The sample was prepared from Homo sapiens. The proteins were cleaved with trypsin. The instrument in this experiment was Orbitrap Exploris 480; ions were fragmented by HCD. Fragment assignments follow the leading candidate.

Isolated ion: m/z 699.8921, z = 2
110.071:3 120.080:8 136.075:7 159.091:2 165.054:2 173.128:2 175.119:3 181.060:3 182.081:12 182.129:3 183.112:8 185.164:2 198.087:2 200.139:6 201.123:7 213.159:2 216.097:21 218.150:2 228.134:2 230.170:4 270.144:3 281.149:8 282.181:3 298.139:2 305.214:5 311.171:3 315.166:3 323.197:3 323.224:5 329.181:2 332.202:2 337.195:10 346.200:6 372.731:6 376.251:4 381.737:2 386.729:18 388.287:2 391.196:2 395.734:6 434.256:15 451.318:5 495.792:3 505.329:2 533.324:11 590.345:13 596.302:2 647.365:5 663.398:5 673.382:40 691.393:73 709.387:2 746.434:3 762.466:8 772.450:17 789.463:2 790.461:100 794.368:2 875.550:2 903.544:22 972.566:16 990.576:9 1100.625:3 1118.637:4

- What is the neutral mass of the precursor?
  1397.770 Da; that is (m/z − 1.00728) times 2.

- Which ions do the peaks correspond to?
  {"182.081": "y(1)", "281.149": "y(2)", "434.256": "b(1)", "533.324": "b(2)", "590.345": "b(3)", "691.393": "b(4)", "790.461": "b(5)", "903.544": "b(6)", "990.576": "b(7)", "1118.637": "b(8)", "391.196": "y(3)-H2O", "673.382": "b(4)-H2O", "772.450": "b(5)-H2O", "972.566": "b(7)-H2O", "1100.625": "b(8)-H2O", "505.329": "a(2)", "663.398": "a(4)", "762.466": "a(5)", "875.550": "a(6)", "173.128": "internal-TV-CO", "183.112": "internal-TV-H2O", "185.164": "internal-VL-CO", "198.087": "internal-SQ-H2O", "200.139": "internal-QV-CO", "201.123": "internal-TV", "213.159": "internal-VL", "216.097": "internal-SQ", "228.134": "internal-QV", "311.171": "internal-LSQ-H2O", "315.166": "internal-SQV", "329.181": "internal-LSQ", "136.075": "imm(Y)", "305.214": "cleaved tag"}

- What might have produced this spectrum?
  (+304.21)-EVGTVLSQVY
Estimated confidence: very high

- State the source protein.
  Apolipoprotein B-100 (APOB, P04114), residues 4223 to 4232.